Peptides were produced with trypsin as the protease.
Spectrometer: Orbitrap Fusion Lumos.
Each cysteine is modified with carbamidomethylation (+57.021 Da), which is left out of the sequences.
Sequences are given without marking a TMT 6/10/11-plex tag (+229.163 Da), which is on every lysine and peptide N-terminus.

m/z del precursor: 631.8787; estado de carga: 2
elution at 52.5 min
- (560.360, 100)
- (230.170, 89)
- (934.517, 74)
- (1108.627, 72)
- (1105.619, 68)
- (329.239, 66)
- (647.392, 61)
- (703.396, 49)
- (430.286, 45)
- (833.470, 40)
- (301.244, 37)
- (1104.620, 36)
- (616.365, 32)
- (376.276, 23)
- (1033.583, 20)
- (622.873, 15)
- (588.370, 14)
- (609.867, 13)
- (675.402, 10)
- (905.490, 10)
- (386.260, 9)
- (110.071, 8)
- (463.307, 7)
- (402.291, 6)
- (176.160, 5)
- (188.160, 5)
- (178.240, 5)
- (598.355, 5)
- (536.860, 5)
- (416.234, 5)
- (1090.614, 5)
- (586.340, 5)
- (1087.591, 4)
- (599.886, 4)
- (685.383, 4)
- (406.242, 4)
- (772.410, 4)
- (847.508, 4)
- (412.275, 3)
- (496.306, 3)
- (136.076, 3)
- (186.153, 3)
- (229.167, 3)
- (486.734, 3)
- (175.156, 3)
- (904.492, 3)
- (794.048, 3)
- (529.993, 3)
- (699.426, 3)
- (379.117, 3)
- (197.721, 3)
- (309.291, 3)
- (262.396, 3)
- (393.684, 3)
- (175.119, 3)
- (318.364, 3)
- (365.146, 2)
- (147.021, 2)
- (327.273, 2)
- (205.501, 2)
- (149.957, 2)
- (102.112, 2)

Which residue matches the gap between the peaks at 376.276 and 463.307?
Delta = 87.031; match: serine (S) (residue mass 87.032).

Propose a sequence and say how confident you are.
VTWSPSK (prob. 0.99)

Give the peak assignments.
cleaved tag: 230.170
a1: 301.244
b1: 329.239
y1: 376.276
a2: 402.291
b2-H2O: 412.275
b2: 430.286
y2: 463.307
y3: 560.360
a3: 588.370
b3-H2O: 598.355
b3: 616.365
parent-H2O²⁺: 622.873
y4: 647.392
a4: 675.402
b4-H2O: 685.383
b4: 703.396
y5: 833.470
y6: 934.517

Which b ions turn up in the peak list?
b1, b2, b3 and b4.

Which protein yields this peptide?
IgA constant region (A0A291NGR8), residues 80 to 86 (shared; other genes: 20).